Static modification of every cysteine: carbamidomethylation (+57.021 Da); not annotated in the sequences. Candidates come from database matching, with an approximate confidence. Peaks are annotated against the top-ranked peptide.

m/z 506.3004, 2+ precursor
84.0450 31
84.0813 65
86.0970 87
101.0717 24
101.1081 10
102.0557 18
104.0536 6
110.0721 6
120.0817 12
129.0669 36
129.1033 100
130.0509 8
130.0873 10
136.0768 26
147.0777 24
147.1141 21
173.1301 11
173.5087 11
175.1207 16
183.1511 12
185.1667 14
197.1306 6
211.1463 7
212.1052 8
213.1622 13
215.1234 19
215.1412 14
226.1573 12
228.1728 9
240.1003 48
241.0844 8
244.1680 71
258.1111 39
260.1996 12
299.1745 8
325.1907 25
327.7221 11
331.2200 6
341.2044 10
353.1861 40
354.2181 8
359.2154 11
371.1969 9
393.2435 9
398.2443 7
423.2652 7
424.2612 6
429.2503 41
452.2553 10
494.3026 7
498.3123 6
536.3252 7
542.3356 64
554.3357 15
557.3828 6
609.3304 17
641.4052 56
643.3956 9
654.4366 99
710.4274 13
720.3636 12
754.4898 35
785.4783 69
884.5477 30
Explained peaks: y1 at 147.1141 | y2 at 244.1680 | y4 at 429.2503 | y5 at 542.3356 | y6 at 641.4052 | y7 at 754.4898 | b2 at 258.1111 | b3 at 371.1969 | y1-H2O at 129.1033 | y1-NH3 at 130.0873 | y2-H2O at 226.1573 | y3-H2O at 354.2181 | b2-H2O at 240.1003 | b2-NH3 at 241.0844 | b3-H2O at 353.1861 | b4-H2O at 452.2553 | a1 at 102.0557 | int(LGQ) at 299.1745 | int(VLGQ) at 398.2443 | imm(E-H2O) at 84.0450 | imm(K-NH3) at 84.0813 | imm(L/I) at 86.0970 | imm(Q) at 101.0717 | imm(K) at 101.1081
Peptide matches: {"EQIVLGQPK": "confident, 99%"}
Modifications: none; Elemental formula: C45H78N12O14; Monoisotopic mass: 1010.5760 Da; Mass error: +10.1 ppm; Explained intensity: 56%; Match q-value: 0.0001; Protein's organism: Saccharomyces cerevisiae

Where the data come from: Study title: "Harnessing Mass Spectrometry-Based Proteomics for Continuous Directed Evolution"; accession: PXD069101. In terms of species, the sample is from Saccharomyces cerevisiae. The digestion used trypsin. Peptides were fragmented with HCD.